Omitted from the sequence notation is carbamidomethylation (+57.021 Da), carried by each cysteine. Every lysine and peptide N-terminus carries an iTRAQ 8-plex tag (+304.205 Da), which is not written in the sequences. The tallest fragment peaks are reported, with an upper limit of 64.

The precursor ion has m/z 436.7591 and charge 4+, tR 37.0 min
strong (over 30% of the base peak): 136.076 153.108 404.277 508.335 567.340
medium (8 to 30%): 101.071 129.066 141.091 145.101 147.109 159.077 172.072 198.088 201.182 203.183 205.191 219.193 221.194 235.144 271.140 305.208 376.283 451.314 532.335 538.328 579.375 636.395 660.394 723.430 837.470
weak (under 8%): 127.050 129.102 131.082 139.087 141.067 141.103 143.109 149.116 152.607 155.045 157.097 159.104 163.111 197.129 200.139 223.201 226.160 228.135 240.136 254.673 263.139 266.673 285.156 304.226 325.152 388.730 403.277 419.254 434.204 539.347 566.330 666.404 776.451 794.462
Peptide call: VYVGNLGTGAGK
Assignment confidence: 0.99
Other candidates: none found
Modified residues: only the fixed ones
Monoisotopic mass: 1743.0140 Da
Explained intensity: 62%
Species: Capra hircus
Precursor neutral mass: 1743.007 Da
Explained peaks:
* 451.314 = y1+
* 226.160 = y1++
* 508.335 = y2+
* 254.673 = y2++
* 579.375 = y3+
* 636.395 = y4+
* 794.462 = y6+
* 404.277 = b1+
* 567.340 = b2+
* 666.404 = b3+
* 723.430 = b4+
* 837.470 = b5+
* 776.451 = y6-H2O+
* 388.730 = y6-H2O++
* 376.283 = a1+
* 539.347 = a2+
* 101.071 = GA-CO internal
* 129.066 = GA internal
* 129.102 = VG-CO internal
* 131.082 = GT-CO internal
* 141.067 = GT-H2O internal
* 157.097 = VG internal
* 159.077 = GT internal
* 172.072 = GN internal
* 235.144 = YV-CO internal
* 263.139 = YV internal
* 271.140 = VGN internal
* 285.156 = GNL internal
* 136.076 = Y immonium
* 305.208 = cleaved tag

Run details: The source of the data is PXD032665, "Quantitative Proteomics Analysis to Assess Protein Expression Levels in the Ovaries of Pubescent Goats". organism=Capra hircus. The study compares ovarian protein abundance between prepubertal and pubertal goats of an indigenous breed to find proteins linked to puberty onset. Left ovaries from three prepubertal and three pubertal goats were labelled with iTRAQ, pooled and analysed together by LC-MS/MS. Protein digestion was performed with trypsin. What were the spectra measured on? Q Exactive HF.